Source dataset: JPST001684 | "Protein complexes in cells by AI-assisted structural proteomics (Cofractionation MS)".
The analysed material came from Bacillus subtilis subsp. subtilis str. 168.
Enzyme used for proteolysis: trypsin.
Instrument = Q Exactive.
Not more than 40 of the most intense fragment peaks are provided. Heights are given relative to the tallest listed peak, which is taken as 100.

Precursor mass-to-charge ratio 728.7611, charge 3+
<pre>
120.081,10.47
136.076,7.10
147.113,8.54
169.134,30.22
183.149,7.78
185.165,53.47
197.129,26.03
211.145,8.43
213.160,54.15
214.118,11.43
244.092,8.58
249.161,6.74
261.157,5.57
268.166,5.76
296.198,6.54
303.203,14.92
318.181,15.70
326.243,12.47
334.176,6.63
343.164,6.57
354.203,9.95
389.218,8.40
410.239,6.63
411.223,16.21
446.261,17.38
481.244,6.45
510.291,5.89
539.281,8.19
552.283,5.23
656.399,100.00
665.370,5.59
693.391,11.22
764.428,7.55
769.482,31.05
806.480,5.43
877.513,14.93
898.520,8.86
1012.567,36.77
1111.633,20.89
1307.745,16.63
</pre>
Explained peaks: 120.081 (imm F) | 136.076 (imm Y) | 147.113 (y1) | 169.134 (int. PV-CO) | 183.149 (int. LP-CO) | 185.165 (a2) | 197.129 (int. PV) | 211.145 (int. LP) | 213.160 (b2) | 214.118 (int. VN) | 244.092 (int. NE) | 261.157 (int. FL) | 268.166 (int. APV) | 296.198 (int. PVV) | 303.203 (y3) | 318.181 (int. GFL) | 326.243 (b3) | 334.176 (int. IYG) | 343.164 (int. VNE) | 354.203 (int. PIE[Methyl]) | 389.218 (int. GFLA) | 410.239 (int. PVVN) | 411.223 (int. PIE[Methyl]G) | 446.261 (y4) | 481.244 (int. IYGF) | 510.291 (int. PIE[Methyl]GV) | 539.281 (int. PVVNE) | 656.399 (y6) | 693.391 (b6) | 769.482 (y7) | 806.480 (b7) | 877.513 (b8) | 898.520 (y8) | 1012.567 (y9) | 1111.633 (y10) | 1307.745 (y12)
Candidates, best first:
1) LVIYGFLAPVVNELPIE[Methyl]GVK (90%)
Modified residues: methylation on E17 | Chemical formula: C106H170N22O27 | Error: +0.4 ppm | From protein: Iron-sulfur cluster assembly protein SufD (sufD, O32165) | Protein positions: 406-425 | Organism: Bacillus subtilis | Precursor neutral mass: 2183.261 Da | Residues whose order the peaks leave open: L1-V2, Y4-F6, P9-V10, P15-I16, G18-V19